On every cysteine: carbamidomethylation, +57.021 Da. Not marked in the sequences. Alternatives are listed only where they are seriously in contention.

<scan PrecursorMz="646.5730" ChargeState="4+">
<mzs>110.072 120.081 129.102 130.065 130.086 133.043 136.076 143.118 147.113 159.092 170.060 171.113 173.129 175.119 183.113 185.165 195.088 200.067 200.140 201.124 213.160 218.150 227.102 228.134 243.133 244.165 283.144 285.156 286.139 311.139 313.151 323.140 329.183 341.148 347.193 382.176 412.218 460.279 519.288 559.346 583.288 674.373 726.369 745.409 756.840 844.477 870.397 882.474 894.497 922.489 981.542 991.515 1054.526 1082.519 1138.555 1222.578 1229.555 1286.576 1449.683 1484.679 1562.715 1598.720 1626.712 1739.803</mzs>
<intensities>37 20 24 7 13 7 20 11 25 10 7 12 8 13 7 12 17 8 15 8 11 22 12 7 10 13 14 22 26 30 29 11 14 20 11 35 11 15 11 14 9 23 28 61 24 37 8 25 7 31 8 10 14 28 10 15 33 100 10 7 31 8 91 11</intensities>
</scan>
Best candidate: HGFIRDPVCM(+15.99)GPENIVADVLEAK, 99%
Modifications: oxidation on M10
Monoisotopic mass: 2582.2621 Da
Error: +0.3 ppm
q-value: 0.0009
Ion assignments: 147.113: y1, 218.150: y2, 347.193: y3, 460.279: y4, 559.346: y5, 674.373: y6, 745.409: y7, 844.477: y8, 195.088: b2, 726.369: b6, 412.218: b7++, 922.489: b8, 1082.519: b9, 1229.555: b10, 1286.576: b11, 756.840: b13++, 1626.712: b14, 1739.803: b15, 870.397: b15++, 129.102: y1-H2O, 130.086: y1-NH3, 200.140: y2-H2O, 201.124: y2-NH3, 329.183: y3-H2O, 1222.578: b11-CH4SO, 1562.715: b14-CH4SO, 894.497: a8, 1054.526: a9, 1598.720: a14, 143.118: internal-VA-CO, 171.113: internal-VA, 185.165: internal-IV-CO, 213.160: internal-IV, 227.102: internal-PE, 228.134: internal-NI, 243.133: internal-LE, 286.139: internal-VAD, 341.148: internal-PEN, 110.072: H immonium, 120.081: F immonium, 133.043: C(cam) immonium

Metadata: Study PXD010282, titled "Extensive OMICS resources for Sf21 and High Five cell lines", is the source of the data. The study covers Spodoptera frugiperda and Trichoplusia ni. Recorded for this sample: strain: Sf21; material: cells; extract: tryptic peptides, high pH reversed-phase prefractionated; method: MaxQuant Andromeda peak list, HCD FTMS. The sample was digested using trypsin. Note that fragments of known charge are reported as if singly charged.